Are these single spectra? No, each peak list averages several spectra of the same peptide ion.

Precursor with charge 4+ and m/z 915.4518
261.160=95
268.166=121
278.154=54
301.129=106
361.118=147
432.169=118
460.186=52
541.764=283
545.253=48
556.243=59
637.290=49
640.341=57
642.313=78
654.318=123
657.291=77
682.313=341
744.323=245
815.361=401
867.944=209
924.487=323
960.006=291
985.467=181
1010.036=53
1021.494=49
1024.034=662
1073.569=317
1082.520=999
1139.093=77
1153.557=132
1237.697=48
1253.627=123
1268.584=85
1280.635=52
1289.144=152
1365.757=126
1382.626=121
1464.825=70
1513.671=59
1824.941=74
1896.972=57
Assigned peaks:
y2: 278.154
y4: 556.243
y5: 657.291
y6: 744.323
y7: 815.361
y9: 985.467
y10: 1082.520
y10 2+: 541.764
y11: 1153.557
y12: 1268.584
y13: 1382.626
y14: 1513.671
b2: 301.129
b3: 432.169
b4: 545.253
b5: 682.313
b8: 1021.494
b14 2+: 867.944
b15 2+: 924.487
b16 2+: 960.006
b16 3+: 640.341
b17 2+: 1024.034
b18 2+: 1073.569
b19 2+: 1139.093
b21 2+: 1253.627
b22 2+: 1289.144
b22-NH3 2+: 1280.635
a5: 654.318
int(PAV): 268.166
int(MND): 361.118
int(VMND): 460.186
Top hit: WNMLHPLETPRVPYIAQVMNDAPAVASTDYMK, 99%
PTMs: none
Chemical formula: C164H252N42O47S3
Monoisotopic mass: 3657.7782 Da
Explained intensity: 90%
Bonds covered: 20 of 31
Protein match: Pyruvate dehydrogenase E1 component (aceE, P0AFG8)
Location: 775-806
Organism: Escherichia coli

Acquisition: Taxon: Escherichia coli. Note that fragmentation was by HCD.